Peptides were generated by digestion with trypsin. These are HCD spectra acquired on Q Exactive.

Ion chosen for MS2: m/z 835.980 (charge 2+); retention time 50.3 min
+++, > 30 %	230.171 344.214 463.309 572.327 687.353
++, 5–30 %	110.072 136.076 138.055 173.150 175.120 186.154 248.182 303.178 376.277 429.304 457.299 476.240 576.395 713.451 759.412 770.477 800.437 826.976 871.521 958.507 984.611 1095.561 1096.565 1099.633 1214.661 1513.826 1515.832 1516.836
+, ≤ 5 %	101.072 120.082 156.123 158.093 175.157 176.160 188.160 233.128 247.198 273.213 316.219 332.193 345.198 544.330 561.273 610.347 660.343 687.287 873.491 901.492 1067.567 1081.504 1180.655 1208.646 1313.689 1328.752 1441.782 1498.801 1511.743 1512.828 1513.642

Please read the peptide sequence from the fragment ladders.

From precursor m/z 835.980 and charge 2+, the neutral mass comes to 1669.945 Da.

y ladder as read from the C-terminus, with water plus a proton (19.018) as the base:
y1 376.277: +357.259 = K(+229.16)
y2 463.309: +87.032 = S
y3 576.395: +113.086 = L/I
y4 713.451: +137.056 = H
y5 770.477: +57.026 = G
y6 871.521: +101.044 = T
y7 984.611: +113.090 = L/I
y8 1099.633: +115.022 = D
y9 1214.661: +115.028 = D
Beyond the last y ion, up to the whole peptide (MH+): 456.29 = tentatively A + R, or L/I + N, or Q + V, after taking off the terminal +229.16, order unknown

Series: b; read from: N-terminus; start: a proton (1.007):
b1 344.214: +343.207 = N with the terminal +229.16
b2 457.299: +113.085 = L/I
b3 572.327: +115.028 = D
b4 687.353: +115.026 = D
b5 800.437: +113.084 = L/I
b6 901.492: +101.055 = T
b7 958.507: +57.015 = G
b8 1095.561: +137.054 = H
b9 1208.646: +113.085 = L/I
Delta (MH+ - H2O - last b): 444.30 = tentatively K(+229.16) + S, order unknown

The matching sequence is [+229.1629]-NIDDLTGHLSK[+229.1629], which has a calculated mass of 1669.940 Da. These steps cannot tell L from I.

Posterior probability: 0.99
Fragment ions:
110.07  immonium H
230.17  whole tag
316.22  a1
344.21  b1
376.28  y1
429.30  a2
457.30  b2
463.31  y2
544.33  a3
572.33  b3
576.40  y3
687.35  b4
713.45  y4
770.48  y5
800.44  b5
826.98  precursor-H2O++
871.52  y6
873.49  a6
901.49  b6
958.51  b7
984.61  y7
1067.57  a8
1095.56  b8
1099.63  y8
1180.66  a9
1208.65  b9
1214.66  y9